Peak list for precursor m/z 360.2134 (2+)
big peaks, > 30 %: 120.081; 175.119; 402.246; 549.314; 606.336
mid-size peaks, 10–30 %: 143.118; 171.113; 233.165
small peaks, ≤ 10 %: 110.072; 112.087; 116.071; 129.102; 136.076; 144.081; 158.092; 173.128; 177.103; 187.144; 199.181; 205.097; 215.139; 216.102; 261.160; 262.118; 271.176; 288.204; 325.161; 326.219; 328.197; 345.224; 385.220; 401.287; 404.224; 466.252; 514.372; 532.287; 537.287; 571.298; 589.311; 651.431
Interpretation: LGFGGLR
Assignment confidence: 99%
Modifications: none
Intensity explained: 82%
Bonds covered: 6 of 6
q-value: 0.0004
Protein: Chronophin (PDXP, Q96GD0)
Measured neutral mass: 718.412 Da
Order taken from the database: none
Marked peaks: Imm-R-NH3 112.09, Imm-F 120.08, a2 143.12, y1-NH3 158.09, b2 171.11, y1 175.12, internal GF-CO 177.10, internal GF 205.10, internal GFG 262.12, y2-NH3 271.18, y2 288.20, y3-NH3 328.20, y3 345.22, y4-NH3 385.22, y4 402.25, y5-NH3 532.29, y5 549.31, y6-NH3 589.31, y6 606.34

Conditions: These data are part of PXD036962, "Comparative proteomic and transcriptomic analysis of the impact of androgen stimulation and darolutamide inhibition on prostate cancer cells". The analysed material came from Homo sapiens. Experimental condition: strain: VCaP; material: prostate cancer cell line. Enzymatic digestion was performed using trypsin. The fragmentation method was HCD, and the measurements were made on Q Exactive Plus.